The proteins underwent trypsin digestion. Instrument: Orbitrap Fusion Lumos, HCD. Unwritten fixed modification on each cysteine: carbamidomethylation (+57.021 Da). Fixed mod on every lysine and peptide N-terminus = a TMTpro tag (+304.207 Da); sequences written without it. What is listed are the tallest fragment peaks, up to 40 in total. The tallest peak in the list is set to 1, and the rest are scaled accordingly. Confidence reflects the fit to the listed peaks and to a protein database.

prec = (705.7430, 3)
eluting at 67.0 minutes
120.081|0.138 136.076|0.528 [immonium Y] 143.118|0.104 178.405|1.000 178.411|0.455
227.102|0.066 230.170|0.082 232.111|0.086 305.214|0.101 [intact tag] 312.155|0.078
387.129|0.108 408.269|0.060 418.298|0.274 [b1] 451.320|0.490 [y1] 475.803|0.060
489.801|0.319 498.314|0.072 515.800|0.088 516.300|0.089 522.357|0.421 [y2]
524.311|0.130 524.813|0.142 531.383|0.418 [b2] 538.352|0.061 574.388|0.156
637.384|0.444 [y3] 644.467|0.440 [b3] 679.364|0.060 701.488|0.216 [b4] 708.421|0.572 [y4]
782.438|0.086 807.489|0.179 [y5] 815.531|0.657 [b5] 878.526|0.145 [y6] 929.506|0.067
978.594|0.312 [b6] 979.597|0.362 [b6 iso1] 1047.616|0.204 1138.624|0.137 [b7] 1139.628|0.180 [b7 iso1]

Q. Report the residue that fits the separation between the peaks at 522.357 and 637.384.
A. The residue matching the gap of 115.027 is aspartate (D), residue mass 115.027.

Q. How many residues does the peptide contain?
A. A total of 14 residues.

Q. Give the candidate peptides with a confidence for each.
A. ILLGNYCVAVADAK
Match confidence: almost certain

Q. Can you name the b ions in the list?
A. b1, b2, b3, b4, b5, b6 and b7.

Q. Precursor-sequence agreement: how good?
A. With a calculated m/z of 705.7424, the error comes to +0.8 ppm.

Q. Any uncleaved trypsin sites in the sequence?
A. There are none.

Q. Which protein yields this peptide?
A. Protein SGT1 homolog (SUGT1, Q9Y2Z0), residues 56 to 69.